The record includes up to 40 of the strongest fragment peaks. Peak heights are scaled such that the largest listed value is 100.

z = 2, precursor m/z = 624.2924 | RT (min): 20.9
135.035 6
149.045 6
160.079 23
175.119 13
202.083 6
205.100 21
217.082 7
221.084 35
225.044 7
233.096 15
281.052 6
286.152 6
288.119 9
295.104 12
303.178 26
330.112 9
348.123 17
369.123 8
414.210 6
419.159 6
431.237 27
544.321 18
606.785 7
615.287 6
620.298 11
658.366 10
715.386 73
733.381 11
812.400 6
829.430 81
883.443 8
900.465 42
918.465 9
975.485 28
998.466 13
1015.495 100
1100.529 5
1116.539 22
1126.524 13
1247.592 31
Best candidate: MTDANGNIQQR (firm)
Chemical formula: C48H82N18O19S; Monoisotopic mass: 1246.5724 Da; Share of listed intensity explained: 71%; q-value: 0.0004; From protein: Dual specificity tyrosine-phosphorylation-regulated kinase 2 (DYRK2, Q92630); Residues: 583-593; Protein's organism: Homo sapiens; Measured neutral mass: 1246.570 Da
Peak annotations: 175.119 y1, 205.100 a2, 217.082 internal-TD, 233.096 b2, 286.152 y2-NH3, 288.119 internal-TDA, 303.178 y2, 330.112 b3-H2O, 348.123 b3, 414.210 y3-NH3, 419.159 b4, 431.237 y3, 544.321 y4, 615.287 precursor-H2O++, 658.366 y5, 715.386 y6, 812.400 y7-NH3, 829.430 y7, 883.443 y8-NH3, 900.465 y8, 998.466 y9-NH3, 1015.495 y9, 1116.539 y10

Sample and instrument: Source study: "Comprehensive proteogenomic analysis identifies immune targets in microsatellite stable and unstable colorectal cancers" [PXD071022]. Source organism: Homo sapiens. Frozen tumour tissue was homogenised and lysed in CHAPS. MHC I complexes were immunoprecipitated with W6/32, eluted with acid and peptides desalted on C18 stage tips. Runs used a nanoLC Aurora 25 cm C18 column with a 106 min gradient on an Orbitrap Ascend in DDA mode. Conditions of this sample: material: primary tumor tissue (colon); clinical group: colorectal adenocarcinoma; extract: HLA class I peptides (W6/32 immunoprecipitation). The peptides were measured without protease digestion. These spectra were measured on Orbitrap Ascend.